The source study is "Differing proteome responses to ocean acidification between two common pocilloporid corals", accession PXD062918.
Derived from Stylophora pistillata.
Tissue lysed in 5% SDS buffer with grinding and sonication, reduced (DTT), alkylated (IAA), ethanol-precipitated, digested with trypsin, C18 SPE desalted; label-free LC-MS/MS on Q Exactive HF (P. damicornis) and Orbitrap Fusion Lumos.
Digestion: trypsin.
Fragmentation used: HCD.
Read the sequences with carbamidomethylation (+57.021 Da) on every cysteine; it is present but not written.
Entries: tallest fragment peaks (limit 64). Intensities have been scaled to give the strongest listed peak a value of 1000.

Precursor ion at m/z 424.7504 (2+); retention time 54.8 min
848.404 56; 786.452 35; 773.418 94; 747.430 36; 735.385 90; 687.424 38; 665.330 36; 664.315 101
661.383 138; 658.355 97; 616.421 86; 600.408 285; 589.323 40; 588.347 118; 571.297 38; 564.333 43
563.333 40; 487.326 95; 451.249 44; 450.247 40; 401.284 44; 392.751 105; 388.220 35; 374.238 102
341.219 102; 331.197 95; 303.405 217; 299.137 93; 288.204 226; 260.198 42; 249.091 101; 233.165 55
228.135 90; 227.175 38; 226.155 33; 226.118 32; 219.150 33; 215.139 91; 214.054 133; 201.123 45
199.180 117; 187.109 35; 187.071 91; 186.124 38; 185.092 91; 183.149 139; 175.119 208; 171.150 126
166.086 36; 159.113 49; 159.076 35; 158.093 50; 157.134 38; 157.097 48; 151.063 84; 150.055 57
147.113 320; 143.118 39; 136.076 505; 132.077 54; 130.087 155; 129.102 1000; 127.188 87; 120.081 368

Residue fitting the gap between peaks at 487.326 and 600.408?
The two peaks differ by 113.082; this matches leucine or isoleucine (L/I), residue mass 113.084.

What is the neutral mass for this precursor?
The neutral mass is 847.486 Da, from (m/z − 1.00728) × 2.

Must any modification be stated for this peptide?
Yes, it has oxidation on M2.

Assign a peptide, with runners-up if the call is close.
TM(+15.99)LLNLK (99%)

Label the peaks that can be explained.
y1 at 147.113, y2 at 260.198, y3 at 374.238, y4 at 487.326, y5 at 600.408, b2 at 249.091, y1-H2O at 129.102, y1-NH3 at 130.087, b2-CH4SO at 185.092, b5-H2O at 571.297, parent-CH4SO++ at 392.751

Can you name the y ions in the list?
y1, y2, y3, y4 and y5.

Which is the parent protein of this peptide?
Probable glycerol kinase (GK3P, A0A2B4S8B1), residues 209 to 215.